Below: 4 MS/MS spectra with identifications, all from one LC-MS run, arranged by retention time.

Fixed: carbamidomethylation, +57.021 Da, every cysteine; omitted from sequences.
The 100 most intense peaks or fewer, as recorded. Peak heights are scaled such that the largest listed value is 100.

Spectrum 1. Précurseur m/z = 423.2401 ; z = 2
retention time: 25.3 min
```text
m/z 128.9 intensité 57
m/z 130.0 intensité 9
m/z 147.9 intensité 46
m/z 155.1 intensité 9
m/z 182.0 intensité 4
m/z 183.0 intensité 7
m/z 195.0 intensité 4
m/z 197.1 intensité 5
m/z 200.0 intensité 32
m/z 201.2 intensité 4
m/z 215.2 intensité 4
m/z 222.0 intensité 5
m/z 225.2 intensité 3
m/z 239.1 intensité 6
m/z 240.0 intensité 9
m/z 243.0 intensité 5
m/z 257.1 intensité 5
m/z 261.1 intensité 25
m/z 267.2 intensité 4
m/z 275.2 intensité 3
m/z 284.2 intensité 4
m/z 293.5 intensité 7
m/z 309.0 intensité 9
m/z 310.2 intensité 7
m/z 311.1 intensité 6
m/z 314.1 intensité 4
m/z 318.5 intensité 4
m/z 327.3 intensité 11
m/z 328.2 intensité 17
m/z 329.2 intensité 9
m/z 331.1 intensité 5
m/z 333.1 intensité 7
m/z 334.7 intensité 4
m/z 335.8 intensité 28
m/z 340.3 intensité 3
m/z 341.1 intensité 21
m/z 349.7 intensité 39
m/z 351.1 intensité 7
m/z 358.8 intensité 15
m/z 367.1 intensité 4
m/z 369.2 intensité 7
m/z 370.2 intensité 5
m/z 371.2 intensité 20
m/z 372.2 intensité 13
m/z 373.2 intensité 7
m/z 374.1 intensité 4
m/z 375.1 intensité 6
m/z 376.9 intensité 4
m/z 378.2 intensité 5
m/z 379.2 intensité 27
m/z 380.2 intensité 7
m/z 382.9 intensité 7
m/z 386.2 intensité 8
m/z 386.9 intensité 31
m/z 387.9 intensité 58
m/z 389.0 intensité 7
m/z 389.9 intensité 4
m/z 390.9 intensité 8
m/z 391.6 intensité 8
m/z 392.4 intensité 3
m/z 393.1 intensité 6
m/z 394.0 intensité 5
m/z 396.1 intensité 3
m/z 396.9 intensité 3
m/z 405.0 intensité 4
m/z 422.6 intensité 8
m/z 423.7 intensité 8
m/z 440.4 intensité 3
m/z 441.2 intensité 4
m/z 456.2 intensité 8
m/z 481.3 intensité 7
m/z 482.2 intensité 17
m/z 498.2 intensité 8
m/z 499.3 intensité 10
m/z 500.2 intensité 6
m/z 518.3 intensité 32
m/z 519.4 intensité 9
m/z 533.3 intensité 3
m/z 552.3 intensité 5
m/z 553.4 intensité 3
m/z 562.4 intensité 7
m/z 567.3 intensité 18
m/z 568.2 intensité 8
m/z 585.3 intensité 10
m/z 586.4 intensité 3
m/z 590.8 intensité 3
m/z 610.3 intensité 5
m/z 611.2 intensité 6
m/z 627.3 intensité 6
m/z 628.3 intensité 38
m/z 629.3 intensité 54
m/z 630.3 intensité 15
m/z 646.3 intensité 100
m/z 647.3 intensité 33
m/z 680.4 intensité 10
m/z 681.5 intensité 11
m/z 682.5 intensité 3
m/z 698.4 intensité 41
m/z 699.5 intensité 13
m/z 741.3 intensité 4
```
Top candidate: AKQKELE (0.90)
Precursor mass error: +0.3 ppm | Precursor neutral mass: 844.466 Da
Ion assignments: 147.9 [y(1)] | 183.0 [b(2)-NH3] | 200.0 [b(2)] | 243.0 [y(2)-H2O] | 261.1 [y(2)] | 328.2 [b(3)] | 349.7 [b(6)++] | 387.9 [y(6)++] | 456.2 [b(4)] | 518.3 [y(4)] | 519.4 [y(4) 13C] | 567.3 [b(5)-H2O] | 568.2 [b(5)-H2O 13C] | 585.3 [b(5)] | 586.4 [b(5) 13C] | 646.3 [y(5)] | 647.3 [y(5) 13C] | 680.4 [b(6)-H2O] | 698.4 [b(6)] | 699.5 [b(6) 13C]

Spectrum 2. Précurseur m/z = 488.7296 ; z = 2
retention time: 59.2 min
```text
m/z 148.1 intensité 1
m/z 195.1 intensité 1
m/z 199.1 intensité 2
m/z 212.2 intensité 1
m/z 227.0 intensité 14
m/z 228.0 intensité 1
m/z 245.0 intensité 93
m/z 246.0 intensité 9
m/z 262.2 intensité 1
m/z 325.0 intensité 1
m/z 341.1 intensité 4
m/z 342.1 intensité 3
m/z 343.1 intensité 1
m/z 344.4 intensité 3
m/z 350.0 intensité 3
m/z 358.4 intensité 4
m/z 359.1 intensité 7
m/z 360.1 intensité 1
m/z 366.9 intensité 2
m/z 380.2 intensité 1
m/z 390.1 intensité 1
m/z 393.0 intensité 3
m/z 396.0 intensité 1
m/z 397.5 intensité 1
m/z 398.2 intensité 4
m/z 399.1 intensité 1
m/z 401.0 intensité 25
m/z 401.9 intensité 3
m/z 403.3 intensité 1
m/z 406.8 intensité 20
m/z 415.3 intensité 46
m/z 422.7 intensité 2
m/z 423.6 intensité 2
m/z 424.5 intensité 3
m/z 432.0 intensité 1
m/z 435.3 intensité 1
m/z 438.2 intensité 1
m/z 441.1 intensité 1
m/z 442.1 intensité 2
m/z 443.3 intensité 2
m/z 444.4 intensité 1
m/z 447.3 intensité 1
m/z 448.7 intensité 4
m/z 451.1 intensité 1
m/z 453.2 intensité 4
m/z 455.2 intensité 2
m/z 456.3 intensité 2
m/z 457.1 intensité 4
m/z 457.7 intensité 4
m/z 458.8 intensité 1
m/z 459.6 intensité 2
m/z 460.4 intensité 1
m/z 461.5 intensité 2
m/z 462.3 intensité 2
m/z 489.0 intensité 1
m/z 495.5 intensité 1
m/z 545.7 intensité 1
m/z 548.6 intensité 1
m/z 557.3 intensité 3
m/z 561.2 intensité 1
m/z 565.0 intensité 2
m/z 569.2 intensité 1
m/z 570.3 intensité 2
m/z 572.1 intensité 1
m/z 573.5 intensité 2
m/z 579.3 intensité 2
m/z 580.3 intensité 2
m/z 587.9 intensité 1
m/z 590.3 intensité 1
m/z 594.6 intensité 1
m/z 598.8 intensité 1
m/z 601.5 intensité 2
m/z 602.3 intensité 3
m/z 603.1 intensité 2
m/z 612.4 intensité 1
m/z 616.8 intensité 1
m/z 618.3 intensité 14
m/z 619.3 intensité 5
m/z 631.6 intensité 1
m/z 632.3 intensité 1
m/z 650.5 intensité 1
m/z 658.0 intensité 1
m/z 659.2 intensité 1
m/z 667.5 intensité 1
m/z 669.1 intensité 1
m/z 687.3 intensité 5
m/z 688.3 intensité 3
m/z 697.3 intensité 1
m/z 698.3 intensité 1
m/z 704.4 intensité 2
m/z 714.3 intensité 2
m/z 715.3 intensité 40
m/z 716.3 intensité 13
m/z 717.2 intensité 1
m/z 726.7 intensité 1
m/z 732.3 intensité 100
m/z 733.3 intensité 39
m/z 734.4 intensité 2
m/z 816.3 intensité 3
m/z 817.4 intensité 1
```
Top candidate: LFHGYNPE (0.99)
Precursor mass error: -0.4 ppm | Precursor neutral mass: 975.445 Da
Ion assignments: 227.0 [y(2)-H2O] | 245.0 [y(2)] | 341.1 [y(3)-H2O] | 359.1 [y(3)] | 360.1 [y(3) 13C] | 398.2 [b(3)] | 399.1 [b(3) 13C] | 415.3 [b(7)++] | 579.3 [y(5)] | 618.3 [b(5)] | 619.3 [b(5) 13C] | 714.3 [b(6)-H2O] | 715.3 [b(6)-NH3] | 716.3 [y(6)] | 717.2 [y(6) 13C] | 732.3 [b(6)] | 733.3 [b(6) 13C]

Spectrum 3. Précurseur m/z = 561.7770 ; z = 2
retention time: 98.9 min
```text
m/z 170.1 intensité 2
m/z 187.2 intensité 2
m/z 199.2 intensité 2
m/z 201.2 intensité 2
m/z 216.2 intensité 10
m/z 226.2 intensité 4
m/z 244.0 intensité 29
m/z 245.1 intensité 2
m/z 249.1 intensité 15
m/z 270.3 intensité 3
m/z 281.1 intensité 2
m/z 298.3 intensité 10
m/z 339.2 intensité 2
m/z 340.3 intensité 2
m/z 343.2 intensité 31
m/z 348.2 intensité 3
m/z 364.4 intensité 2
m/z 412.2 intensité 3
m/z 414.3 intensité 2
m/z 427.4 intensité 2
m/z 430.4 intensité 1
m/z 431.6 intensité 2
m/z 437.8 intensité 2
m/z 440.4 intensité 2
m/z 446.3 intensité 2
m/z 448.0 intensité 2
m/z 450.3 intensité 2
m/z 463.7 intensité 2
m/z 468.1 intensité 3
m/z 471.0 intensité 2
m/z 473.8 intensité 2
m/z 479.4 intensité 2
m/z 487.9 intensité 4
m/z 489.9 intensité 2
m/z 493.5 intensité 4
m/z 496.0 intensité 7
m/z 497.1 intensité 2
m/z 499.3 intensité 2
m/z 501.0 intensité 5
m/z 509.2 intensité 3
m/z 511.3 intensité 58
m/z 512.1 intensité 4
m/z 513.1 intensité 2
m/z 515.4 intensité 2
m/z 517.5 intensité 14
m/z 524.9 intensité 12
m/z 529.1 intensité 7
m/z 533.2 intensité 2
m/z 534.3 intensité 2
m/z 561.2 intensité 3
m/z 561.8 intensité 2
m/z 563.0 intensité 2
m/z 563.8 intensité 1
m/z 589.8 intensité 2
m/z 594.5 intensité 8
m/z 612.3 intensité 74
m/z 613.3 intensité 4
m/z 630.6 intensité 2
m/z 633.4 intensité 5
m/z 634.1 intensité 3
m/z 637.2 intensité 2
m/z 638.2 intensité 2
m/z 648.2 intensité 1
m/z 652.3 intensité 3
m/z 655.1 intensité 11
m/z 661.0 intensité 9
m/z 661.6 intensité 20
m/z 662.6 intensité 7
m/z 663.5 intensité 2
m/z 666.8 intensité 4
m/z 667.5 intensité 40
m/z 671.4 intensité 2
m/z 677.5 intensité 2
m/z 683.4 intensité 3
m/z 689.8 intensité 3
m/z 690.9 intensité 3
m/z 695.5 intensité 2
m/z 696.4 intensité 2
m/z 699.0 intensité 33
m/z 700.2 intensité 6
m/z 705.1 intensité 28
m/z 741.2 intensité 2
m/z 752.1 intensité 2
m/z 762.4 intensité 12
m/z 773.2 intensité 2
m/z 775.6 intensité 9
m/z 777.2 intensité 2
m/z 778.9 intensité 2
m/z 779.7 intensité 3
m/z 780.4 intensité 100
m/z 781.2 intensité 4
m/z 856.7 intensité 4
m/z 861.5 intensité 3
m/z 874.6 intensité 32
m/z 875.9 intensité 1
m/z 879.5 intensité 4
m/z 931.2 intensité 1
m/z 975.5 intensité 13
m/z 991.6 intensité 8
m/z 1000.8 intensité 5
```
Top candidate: GWVPATYVTE (0.99)
Precursor mass error: +0.1 ppm | Precursor neutral mass: 1121.539 Da
Ion assignments: 216.2 [a(2)] | 226.2 [b(2)-H2O] | 244.0 [b(2)] | 249.1 [y(2)] | 343.2 [b(3)] | 348.2 [y(3)] | 412.2 [a(4)] | 511.3 [y(4) or b(5)] | 612.3 [y(5)] | 613.3 [y(5) 13C] | 683.4 [y(6)] | 762.4 [y(7)-H2O] | 780.4 [y(7)] | 861.5 [y(8)-H2O] | 874.6 [b(8)] | 879.5 [y(8)] | 975.5 [b(9)]

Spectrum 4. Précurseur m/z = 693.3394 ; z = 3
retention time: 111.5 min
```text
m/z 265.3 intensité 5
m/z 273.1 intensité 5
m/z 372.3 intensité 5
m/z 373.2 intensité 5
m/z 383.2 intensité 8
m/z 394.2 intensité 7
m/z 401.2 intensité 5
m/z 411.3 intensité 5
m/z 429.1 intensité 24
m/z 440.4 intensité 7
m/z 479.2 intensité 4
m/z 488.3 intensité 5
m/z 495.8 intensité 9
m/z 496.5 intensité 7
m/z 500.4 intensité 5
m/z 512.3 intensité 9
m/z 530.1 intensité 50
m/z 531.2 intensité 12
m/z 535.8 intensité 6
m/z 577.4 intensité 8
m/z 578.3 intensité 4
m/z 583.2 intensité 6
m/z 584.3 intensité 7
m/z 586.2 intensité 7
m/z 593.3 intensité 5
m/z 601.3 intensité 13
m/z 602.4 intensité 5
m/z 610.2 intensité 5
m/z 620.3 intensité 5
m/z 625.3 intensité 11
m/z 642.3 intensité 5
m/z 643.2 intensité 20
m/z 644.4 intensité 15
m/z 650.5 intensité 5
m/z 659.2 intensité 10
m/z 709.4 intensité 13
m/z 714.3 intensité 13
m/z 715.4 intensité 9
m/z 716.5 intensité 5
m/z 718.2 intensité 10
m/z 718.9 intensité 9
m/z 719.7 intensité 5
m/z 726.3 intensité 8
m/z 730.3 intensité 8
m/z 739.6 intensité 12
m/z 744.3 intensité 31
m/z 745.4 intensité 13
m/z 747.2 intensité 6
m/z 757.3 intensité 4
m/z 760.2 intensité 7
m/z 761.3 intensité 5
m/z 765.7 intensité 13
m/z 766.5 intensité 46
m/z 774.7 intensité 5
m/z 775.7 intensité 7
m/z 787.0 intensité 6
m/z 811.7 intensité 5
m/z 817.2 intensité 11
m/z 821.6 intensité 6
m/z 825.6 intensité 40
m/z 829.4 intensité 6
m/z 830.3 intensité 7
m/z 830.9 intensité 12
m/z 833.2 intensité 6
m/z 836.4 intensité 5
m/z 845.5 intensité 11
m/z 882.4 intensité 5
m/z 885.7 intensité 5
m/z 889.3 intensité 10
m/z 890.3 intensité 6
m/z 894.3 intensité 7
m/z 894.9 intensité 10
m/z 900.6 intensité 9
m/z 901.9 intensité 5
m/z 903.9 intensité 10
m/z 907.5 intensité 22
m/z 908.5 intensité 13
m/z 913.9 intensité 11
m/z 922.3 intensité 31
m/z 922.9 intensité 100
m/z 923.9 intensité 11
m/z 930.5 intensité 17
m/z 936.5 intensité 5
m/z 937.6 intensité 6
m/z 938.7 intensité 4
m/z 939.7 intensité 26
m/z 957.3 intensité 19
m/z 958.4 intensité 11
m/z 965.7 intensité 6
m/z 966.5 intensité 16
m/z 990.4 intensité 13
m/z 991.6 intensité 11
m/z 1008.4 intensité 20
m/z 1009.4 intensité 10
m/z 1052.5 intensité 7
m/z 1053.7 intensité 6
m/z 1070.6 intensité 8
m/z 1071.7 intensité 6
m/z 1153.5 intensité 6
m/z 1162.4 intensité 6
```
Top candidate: NSAQSLIDAGITYTLTGHSE (0.99)
Precursor mass error: -0.0 ppm | Precursor neutral mass: 2076.996 Da
Ion assignments: 273.1 [b(3)] | 401.2 [b(4)] | 429.1 [y(4)] | 530.1 [y(5)] | 531.2 [y(5) 13C] | 535.8 [b(11)++] | 577.4 [b(12)-H2O++] | 583.2 [b(6)-H2O] | 586.2 [b(12)++] | 601.3 [b(6)] | 602.4 [b(6) 13C] | 625.3 [y(12)++] | 643.2 [y(6)] | 709.4 [b(14)-H2O++] | 714.3 [b(7)] | 718.2 [b(14)++] | 726.3 [y(7)-H2O] | 730.3 [y(14)-H2O++] | 739.6 [y(14)++] | 744.3 [y(7)] | 745.4 [y(7) 13C] | 825.6 [b(16)++] | 829.4 [b(8)] | 882.4 [b(9)-H2O] | 903.9 [y(17)++] | 907.5 [y(8)] | 908.5 [y(8) 13C] | 922.9 [b(18)++] | 966.5 [b(19)++] | 990.4 [y(9)-H2O] | 1008.4 [y(9)] | 1009.4 [y(9) 13C] | 1052.5 [b(11)-H2O] | 1070.6 [b(11)] | 1071.7 [b(11) 13C] | 1153.5 [b(12)-H2O]

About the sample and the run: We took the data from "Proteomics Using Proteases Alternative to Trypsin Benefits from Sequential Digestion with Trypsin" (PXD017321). Sample species: Schizosaccharomyces pombe OY26. The study compares proteases alternative to trypsin (elastase, AspN, GluC, chymotrypsin, proteinase K), alone or in sequential digestion with trypsin, for protein identification and sequence coverage in fission yeast whole cell lysates. The runs deposited here are replicate digests of one lysate with AspN or GluC. Digestion of the proteins employed Glu-C. How were the spectra acquired? On LTQ Orbitrap Elite, using CID. The fragment scans are low resolution (about ±0.5 m/z).